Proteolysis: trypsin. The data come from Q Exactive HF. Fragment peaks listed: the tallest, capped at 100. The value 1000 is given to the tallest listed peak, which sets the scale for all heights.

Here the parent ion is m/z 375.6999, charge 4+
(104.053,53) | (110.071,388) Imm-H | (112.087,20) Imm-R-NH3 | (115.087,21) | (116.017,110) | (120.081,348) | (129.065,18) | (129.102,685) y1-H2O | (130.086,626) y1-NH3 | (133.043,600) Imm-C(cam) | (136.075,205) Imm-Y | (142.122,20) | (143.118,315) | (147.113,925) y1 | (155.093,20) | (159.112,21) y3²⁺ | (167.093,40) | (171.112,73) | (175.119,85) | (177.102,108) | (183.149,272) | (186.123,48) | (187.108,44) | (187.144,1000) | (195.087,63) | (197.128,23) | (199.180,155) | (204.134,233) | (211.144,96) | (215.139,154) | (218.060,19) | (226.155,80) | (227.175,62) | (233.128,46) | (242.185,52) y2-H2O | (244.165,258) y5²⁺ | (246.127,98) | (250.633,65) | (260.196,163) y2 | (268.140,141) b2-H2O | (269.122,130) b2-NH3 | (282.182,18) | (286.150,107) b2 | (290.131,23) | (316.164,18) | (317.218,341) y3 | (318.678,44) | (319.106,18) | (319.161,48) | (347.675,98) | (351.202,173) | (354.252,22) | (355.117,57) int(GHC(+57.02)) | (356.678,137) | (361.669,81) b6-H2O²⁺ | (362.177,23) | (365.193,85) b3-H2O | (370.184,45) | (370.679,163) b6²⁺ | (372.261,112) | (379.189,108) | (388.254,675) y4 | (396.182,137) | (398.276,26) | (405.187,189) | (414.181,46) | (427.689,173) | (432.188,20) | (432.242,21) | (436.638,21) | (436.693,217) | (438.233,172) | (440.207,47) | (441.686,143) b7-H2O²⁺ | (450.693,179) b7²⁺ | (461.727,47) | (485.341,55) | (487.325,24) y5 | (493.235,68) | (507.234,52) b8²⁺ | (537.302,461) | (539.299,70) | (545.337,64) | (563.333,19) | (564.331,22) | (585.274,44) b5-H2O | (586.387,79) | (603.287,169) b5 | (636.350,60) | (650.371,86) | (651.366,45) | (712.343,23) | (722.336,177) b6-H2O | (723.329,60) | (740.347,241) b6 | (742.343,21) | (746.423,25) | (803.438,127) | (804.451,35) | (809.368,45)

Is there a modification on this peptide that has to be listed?
Yes - carbamidomethylation on C7.

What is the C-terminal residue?
Lysine, symbol K.

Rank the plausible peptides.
{"ERPYGHC(+57.02)LVAGIK": "99%"}
Probably co-isolated: YGRPLLGC(+57.02)TIKPK, 4+, precursor 376.47. Ions: y3 at 372.26, y4 at 485.34, y5 at 586.39, y6 at 746.42, y7 at 803.44